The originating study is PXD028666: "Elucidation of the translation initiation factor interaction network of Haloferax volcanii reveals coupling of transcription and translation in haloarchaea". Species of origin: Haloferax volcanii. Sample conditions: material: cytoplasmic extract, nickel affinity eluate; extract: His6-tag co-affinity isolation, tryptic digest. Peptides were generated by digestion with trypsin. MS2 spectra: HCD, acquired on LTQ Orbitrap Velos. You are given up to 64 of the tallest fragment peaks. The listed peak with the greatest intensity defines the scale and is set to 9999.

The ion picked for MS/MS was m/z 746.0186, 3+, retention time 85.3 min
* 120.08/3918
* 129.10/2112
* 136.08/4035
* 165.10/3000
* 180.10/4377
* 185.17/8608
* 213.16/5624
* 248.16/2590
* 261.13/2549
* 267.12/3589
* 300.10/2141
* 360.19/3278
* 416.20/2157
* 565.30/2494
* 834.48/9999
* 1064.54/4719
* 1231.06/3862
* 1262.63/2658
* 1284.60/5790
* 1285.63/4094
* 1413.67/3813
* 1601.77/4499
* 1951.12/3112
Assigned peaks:
mz,ion
248.16,y2 +TK
565.30,y5 +PGY
834.48,y7 +IR
1064.54,y9 +DD
1284.60,y11 +GY
1413.67,y12 +E
213.16,b2 +VL
360.19,b3 +M(ox)
129.10,y1-18
185.17,a2
261.13,internal-LM(ox)
120.08,imm(F)
136.08,imm(Y)
First choice: VLM(ox)FQGMEGYDDIRPGYTK (85%) or other (15%)
Formula: C99H150N24O31S2 | Monoisotopic mass: 2235.0340 Da | Share of listed intensity explained: 64% | Observed mass: 2235.034 Da | Order not fixed by the main ion series: V1-L2, F4-M7, G9-Y10, I13-R14, P15-Y17, T18-K19